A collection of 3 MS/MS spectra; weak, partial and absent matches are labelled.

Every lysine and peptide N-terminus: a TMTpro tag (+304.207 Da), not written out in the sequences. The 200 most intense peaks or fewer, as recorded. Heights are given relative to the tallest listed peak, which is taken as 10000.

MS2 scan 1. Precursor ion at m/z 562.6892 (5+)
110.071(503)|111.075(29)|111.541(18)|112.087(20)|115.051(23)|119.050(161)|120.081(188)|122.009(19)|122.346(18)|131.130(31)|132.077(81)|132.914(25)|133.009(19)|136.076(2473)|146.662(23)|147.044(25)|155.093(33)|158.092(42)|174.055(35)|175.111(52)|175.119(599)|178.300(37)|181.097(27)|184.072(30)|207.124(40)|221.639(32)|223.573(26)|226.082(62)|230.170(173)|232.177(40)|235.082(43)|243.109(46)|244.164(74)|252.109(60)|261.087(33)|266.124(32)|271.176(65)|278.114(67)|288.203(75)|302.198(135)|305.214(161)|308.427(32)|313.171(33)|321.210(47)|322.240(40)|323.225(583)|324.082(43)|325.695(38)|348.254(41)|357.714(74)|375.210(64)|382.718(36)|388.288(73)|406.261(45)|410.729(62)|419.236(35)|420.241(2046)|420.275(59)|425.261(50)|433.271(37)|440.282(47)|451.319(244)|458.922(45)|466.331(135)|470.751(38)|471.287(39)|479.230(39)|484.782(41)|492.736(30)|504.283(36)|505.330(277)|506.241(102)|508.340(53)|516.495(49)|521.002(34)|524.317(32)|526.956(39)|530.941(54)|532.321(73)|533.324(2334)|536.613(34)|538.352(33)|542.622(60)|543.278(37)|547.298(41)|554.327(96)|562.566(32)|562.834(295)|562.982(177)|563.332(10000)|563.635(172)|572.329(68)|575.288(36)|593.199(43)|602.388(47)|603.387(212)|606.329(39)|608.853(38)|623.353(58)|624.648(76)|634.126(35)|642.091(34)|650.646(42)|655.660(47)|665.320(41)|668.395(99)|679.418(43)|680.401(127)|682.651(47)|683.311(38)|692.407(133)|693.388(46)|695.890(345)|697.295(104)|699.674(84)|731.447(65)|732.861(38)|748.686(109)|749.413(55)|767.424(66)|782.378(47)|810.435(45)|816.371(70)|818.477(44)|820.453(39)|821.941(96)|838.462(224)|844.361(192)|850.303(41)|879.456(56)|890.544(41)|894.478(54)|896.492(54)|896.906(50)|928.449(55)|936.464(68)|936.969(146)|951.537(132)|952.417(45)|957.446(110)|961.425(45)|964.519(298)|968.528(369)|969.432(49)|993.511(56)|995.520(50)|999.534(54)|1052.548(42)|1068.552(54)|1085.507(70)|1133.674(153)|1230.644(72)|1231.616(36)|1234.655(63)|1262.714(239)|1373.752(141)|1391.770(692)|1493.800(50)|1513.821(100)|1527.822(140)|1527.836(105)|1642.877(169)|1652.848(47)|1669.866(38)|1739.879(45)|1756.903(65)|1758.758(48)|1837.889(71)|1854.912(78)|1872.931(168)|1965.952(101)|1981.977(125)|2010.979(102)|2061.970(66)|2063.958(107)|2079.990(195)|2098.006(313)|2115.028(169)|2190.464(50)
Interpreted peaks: none made
Call: not identified
Neutral mass: 2808.410 Da

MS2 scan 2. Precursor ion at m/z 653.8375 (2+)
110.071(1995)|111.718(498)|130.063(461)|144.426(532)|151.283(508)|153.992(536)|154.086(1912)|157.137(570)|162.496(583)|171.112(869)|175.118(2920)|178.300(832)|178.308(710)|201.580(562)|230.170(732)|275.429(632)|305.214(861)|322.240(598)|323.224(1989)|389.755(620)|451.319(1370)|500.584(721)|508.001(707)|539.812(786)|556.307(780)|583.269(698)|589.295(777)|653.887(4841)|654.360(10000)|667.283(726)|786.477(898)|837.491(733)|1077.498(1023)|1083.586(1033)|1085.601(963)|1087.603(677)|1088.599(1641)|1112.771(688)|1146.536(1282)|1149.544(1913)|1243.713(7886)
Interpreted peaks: none made
Call: unassigned
Neutral mass: 1305.660 Da

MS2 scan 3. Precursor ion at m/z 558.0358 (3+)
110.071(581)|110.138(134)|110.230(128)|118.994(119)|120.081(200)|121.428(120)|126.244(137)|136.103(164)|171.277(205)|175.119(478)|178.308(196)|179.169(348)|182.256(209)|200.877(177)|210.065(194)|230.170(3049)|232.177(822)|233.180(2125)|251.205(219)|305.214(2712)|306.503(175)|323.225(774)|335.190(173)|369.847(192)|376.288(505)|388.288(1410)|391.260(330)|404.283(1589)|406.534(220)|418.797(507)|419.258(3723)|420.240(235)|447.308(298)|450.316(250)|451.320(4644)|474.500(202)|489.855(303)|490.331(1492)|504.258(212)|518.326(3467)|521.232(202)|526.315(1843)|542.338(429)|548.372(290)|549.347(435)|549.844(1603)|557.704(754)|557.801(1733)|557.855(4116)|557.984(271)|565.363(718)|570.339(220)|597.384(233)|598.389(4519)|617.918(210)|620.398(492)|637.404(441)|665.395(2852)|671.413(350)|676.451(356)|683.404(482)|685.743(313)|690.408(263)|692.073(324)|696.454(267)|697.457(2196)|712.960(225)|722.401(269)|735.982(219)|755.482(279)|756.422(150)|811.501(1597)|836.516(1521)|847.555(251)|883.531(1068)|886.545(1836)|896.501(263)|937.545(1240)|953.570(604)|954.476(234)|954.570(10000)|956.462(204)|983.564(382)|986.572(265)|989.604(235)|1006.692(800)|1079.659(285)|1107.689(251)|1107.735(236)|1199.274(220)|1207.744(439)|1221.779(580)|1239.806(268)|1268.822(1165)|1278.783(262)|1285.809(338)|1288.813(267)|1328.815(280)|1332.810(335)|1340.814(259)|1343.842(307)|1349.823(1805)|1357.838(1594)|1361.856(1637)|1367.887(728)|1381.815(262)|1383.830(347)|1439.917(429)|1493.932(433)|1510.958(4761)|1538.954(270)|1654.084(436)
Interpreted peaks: 451.32 = y1 +K, 565.36 = y2 +N, 836.52 = y5 +GLT, 1268.82 = y6 +K, 404.28 = b1 +V, 418.80 = b2++ +K, 447.31 = b3++ +G, 1006.69 = b4 +L, 1107.74 = b5 +T, 1221.78 = b6 +N, 376.29 = a1, 305.21 = whole tag
Call: VKGLTNK, 0.75
Neutral mass: 1671.086 Da

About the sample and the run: The sample under study is from Mus musculus. Protease for the digest: trypsin. The mass spectrometer was Orbitrap Fusion Lumos.